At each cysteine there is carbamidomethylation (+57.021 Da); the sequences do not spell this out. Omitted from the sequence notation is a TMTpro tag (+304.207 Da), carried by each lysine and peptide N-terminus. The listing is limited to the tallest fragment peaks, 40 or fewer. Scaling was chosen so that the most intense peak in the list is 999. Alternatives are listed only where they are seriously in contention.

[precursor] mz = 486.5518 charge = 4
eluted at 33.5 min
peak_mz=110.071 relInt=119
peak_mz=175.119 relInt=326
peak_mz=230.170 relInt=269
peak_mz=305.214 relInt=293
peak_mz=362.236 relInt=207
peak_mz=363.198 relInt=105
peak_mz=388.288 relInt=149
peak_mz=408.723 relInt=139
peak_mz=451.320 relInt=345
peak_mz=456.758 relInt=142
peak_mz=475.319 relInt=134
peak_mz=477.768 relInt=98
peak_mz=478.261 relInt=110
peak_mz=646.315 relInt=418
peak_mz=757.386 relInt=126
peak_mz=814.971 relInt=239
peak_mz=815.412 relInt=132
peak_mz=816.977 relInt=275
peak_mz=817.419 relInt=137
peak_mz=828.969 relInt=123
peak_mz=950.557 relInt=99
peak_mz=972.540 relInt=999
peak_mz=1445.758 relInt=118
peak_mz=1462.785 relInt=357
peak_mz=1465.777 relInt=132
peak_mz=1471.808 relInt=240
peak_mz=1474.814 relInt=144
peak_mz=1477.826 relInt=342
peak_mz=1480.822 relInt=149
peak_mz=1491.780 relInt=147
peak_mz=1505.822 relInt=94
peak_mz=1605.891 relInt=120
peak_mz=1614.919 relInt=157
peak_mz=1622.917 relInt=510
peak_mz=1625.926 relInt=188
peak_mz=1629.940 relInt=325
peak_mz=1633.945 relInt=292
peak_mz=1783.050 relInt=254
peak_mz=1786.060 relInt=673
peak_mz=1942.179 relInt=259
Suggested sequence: KQKPGETSR [90%]
Molecular formula: C66[13C]21H150N18[15N]6O24
Theoretical neutral mass: 1942.1781 Da
Intensity explained: 12%
Bond coverage: 3 of 8
From protein: Activated RNA polymerase II transcriptional coactivator p15 (Sub1, P11031)
Location: 39-47
Protein's organism: Mus musculus
What each peak is: {"175.119": "y1", "363.198": "y3", "646.315": "y6", "305.214": "whole tag"}

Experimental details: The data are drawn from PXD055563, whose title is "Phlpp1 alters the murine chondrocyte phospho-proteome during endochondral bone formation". Organism of origin: Mus musculus. Sample conditions: material: chondrocytes; extract: total protein (unenriched); fraction: 05. Protease for the digest: trypsin. Acquired on Orbitrap Fusion Lumos.